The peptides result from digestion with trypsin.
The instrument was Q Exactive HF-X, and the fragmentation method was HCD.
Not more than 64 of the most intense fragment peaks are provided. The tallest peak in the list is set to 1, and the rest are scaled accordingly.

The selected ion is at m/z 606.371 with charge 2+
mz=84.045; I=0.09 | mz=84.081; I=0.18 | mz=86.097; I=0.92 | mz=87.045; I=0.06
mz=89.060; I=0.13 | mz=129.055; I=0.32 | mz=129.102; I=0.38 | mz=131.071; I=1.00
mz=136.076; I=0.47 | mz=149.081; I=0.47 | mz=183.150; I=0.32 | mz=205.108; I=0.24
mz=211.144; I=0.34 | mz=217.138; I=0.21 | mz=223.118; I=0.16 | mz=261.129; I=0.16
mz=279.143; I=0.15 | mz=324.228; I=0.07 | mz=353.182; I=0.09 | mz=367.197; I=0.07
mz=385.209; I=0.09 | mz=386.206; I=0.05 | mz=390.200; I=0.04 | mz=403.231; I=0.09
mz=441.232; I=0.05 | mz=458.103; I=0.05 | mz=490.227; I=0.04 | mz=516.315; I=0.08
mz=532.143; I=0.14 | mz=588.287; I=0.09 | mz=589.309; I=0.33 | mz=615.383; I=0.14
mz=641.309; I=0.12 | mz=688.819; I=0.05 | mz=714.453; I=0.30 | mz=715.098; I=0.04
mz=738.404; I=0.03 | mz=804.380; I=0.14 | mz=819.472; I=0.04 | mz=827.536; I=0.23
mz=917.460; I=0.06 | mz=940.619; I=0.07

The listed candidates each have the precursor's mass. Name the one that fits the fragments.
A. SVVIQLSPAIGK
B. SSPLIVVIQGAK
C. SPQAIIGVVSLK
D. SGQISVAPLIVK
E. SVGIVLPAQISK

B fits best. Series b and y, matched ions: 0 for A, 7 for B, 0 for C, 1 for D and 0 for E.

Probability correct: 0.99
Fragment ions: {"86.097": "immonium L/I", "129.102": "y(1)-H2O", "714.453": "y(7)", "827.536": "y(8)", "84.081": "immonium K-NH3", "615.383": "y(6)", "385.209": "b(4)", "84.045": "immonium Q-NH3", "403.231": "y(4)", "516.315": "y(5)", "324.228": "internal PLI", "367.197": "b(4)-H2O", "940.619": "y(9)", "386.206": "y(4)-NH3"}